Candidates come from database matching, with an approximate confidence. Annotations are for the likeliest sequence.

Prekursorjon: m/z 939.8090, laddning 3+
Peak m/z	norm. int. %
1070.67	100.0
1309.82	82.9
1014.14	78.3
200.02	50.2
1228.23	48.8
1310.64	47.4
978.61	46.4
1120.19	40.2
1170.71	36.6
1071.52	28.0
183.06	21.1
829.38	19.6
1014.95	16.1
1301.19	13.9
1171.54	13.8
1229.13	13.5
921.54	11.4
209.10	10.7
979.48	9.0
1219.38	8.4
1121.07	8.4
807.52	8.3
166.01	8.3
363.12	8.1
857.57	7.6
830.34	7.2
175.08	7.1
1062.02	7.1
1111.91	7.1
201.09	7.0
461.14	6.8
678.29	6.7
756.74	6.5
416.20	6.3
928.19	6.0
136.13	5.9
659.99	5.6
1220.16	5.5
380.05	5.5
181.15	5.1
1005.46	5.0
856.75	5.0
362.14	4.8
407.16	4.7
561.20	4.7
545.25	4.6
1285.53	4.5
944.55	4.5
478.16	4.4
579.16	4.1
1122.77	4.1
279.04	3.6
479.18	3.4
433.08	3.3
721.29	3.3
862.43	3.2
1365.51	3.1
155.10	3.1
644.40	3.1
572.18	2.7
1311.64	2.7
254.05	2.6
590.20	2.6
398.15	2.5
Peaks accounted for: 175.08 is y1; 416.20 is y3; 209.10 is y3^2; 545.25 is y4; 829.38 is y7; 944.55 is y8; 1285.53 is y11; 721.29 is y12^2; 807.52 is y14^2; 921.54 is y16^2; 978.61 is y17^2; 1014.14 is y18^2; 1070.67 is y19^2; 1120.19 is y20^2; 1170.71 is y21^2; 1228.23 is y22^2; 1309.82 is y23^2; 200.02 is b2; 363.12 is b3; 478.16 is b4; 579.16 is b5; 678.29 is b6; 862.43 is b8; 398.15 is y3-H2O; 183.06 is b2-NH3; 461.14 is b4-NH3; 561.20 is b5-H2O; 1219.38 is y22-H2O^2 or y22-NH3^2; 136.13 is imm(Y); 830.34 is y7 iso1
Possible identities:
  AQYDTVLANEVTARNNLDNAVEQLR, 99%
Chemical formula: C118H193N37O43; Calculated mass: 2816.4053 Da; Error: -0.0 ppm; Intensity explained: 70%; Bonds covered: 16 of 24; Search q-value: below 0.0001; Neutral mass: 2816.405 Da; Order taken from the database: A1-Q2, E10-V11, T12-A13, N15-L17, N19-V21, Q23-L24

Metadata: enzyme=trypsin. Note that the data were acquired on Orbitrap Fusion with HCD fragmentation. Fragment masses are of low resolution, good to about 0.5 m/z.